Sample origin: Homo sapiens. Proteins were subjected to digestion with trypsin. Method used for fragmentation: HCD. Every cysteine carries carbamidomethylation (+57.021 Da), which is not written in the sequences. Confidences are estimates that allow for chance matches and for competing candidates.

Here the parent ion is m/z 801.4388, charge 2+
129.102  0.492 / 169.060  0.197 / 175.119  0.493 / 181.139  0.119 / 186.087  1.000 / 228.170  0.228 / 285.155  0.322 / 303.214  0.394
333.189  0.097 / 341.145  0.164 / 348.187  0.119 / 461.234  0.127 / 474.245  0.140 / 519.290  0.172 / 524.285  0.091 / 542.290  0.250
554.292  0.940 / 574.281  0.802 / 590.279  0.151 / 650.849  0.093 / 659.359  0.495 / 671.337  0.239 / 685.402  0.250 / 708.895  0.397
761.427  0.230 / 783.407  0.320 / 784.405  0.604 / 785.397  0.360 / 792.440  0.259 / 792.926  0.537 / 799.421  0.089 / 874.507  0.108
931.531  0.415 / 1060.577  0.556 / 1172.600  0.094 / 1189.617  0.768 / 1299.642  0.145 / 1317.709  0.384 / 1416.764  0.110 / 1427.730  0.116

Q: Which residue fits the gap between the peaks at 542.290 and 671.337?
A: With a residue mass of 129.043, glutamate (E) matches the gap of 129.047.

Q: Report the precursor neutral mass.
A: 1600.863 Da, from (m/z − 1.00728) × 2.

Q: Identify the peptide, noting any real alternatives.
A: GQVKEEGINKSEKR (99%)

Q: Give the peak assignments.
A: 175.119 y1+, 303.214 y2+, 519.290 y4+, 761.427 y6+, 874.507 y7+, 931.531 y8+, 1060.577 y9+, 1189.617 y10+, 1317.709 y11+, 659.359 y11++, 1416.764 y12+, 708.895 y12++, 186.087 b2+, 285.155 b3+, 542.290 b5+, 671.337 b6+, 1299.642 b12+, 1172.600 y10-NH3+, 650.849 y11-NH3++, 169.060 b2-NH3+, 524.285 b5-H2O+, 792.926 precursor-NH3++, 228.170 int VK

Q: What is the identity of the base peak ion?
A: Ion: b2+. m/z: 186.087. Corresponds to the first 2 residues (GQ), charge 1+.

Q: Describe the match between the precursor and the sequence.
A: We calculate m/z 801.4339, so the error is +6.1 ppm.

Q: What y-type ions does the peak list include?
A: y1, y2, y4, y6, y7, y8, y9, y10, y11 and y12.

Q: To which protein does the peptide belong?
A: Poly [ADP-ribose] polymerase 1 (PARP1, P09874), residues 509 to 522.